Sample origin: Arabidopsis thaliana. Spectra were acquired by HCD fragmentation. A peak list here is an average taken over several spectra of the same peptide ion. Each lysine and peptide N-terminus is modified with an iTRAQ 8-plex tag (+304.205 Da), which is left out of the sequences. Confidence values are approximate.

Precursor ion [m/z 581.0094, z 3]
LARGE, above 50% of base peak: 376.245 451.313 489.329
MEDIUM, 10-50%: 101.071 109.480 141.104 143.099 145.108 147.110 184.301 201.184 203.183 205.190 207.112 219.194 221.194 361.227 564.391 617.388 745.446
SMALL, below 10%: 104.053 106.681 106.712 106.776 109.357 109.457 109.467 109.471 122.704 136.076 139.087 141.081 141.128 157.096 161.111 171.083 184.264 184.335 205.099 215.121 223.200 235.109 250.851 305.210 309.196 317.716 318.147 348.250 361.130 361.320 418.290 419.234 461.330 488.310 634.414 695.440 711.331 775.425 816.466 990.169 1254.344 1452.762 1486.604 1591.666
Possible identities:
#1 AIQQAETMIK	0.99
Matched intensity: 40%
Cleavages seen: 8 of 9
Source protein: Protein BTR1 (BTR1, Q9LZ82)
Taxon: Arabidopsis thaliana
Order taken from the database: E6-T7
Ions assigned: {"101.071": "Imm-Q", "104.053": "Imm-M", "305.210": "whole tag", "348.250": "a1", "376.245": "b1", "451.313": "y1", "461.330": "a2", "489.329": "b2", "564.391": "y2", "617.388": "b3", "695.440": "y3", "745.446": "b4", "816.466": "b5"}